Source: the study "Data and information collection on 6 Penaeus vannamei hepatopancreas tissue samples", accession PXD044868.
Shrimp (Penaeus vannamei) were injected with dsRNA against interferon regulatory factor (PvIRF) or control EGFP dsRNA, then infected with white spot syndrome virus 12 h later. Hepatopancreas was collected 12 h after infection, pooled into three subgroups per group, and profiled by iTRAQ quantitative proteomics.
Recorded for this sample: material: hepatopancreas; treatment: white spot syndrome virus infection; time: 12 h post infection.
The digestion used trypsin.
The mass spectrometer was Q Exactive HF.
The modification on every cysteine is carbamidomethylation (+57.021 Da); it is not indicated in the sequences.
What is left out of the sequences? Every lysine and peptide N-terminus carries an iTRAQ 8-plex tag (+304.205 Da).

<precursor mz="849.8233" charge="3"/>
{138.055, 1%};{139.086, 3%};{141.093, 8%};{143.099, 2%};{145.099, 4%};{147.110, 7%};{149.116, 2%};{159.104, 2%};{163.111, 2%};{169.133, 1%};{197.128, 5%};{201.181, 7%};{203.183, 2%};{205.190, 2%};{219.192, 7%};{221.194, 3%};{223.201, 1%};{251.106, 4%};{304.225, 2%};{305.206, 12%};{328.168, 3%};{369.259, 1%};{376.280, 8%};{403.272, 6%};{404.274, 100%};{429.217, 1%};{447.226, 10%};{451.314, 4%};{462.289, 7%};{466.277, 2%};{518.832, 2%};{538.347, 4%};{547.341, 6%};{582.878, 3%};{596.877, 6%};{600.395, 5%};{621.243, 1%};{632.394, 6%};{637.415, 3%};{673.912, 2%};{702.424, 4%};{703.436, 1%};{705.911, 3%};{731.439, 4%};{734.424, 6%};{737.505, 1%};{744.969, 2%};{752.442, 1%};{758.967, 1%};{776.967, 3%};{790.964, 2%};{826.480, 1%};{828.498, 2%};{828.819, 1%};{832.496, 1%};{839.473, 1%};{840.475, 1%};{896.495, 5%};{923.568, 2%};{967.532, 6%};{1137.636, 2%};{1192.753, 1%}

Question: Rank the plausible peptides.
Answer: KADIGVAM[+15.9949]GIAGSDVSK, probability 99%

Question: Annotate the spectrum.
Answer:
mz,ion
451.314,y1
538.347,y2
637.415,y3
752.442,y4
839.473,y5
896.495,y6
967.532,y7
1137.636,y9
737.505,b1
369.259,b1^2
923.568,b3
462.289,b3^2
518.832,b4^2
547.341,b5^2
1192.753,b6
596.877,b6^2
632.394,b7^2
705.911,b8^2
734.424,b9^2
790.964,b10^2
826.480,b11^2
840.475,y5 isotope

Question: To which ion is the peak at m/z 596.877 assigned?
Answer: That's b6^2 at m/z 596.877, in other words the first 6 residues (KADIGV), charge 2+.

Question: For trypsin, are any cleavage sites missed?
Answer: 1, namely after K1.

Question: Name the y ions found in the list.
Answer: y1, y2, y3, y4, y5, y6, y7 and y9.